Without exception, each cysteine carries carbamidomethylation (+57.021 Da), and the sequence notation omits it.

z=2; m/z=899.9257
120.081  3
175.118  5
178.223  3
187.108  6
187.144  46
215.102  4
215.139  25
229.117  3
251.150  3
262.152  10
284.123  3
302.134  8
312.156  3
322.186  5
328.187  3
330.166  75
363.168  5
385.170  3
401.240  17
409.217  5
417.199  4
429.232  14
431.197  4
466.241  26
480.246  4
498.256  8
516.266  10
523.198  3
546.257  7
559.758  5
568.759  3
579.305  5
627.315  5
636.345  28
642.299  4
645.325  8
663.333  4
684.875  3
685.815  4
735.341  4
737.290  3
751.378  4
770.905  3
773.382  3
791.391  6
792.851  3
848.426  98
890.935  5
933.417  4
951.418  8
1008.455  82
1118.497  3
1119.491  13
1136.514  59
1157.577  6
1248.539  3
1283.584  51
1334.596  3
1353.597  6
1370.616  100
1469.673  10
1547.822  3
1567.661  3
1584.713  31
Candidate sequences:
1) TIDVSFQCPDGLGFSR - secure
Modifications: only the fixed ones | Calculated mass: 1797.8356 Da | Mass error: +0.7 ppm | Intensity explained: 92% | Measured neutral mass: 1797.837 Da | Order not fixed by the main ion series: T1-I2, G11-L12
Fragment annotation: immonium F 120.08; y1 175.12; VS internal 187.11; a2 187.14; DV internal 215.10; b2 215.14; ID internal 229.12; y2 262.15; DVS-18 internal 284.12; DVS internal 302.13; b3-18 312.16; IDV internal 328.19; b3 330.17; SFQ internal 363.17; a4 401.24; y3 409.22; b4 429.23; y4 466.24; b5-18 498.26; b5 516.27; SFQC internal 523.20; y10-18^2 559.76; y10^2 568.76; y6 636.35; y11^2 642.30; b6-18 645.33; b6 663.33; y12^2 685.82; y13^2 735.34; y7 751.38; b7-18 773.38; b7 791.39; y14^2 792.85; y8 848.43; b8-18 933.42; b8 951.42; y9 1008.46; y10-18 1118.50; y10-17 1119.49; y10 1136.51; y11 1283.58; y12-17 1353.60; y12 1370.62; y13 1469.67; y14 1584.71

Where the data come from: Recorded for this sample: run type: standard. Precursor fragmentation: HCD. Material: synthetic peptides.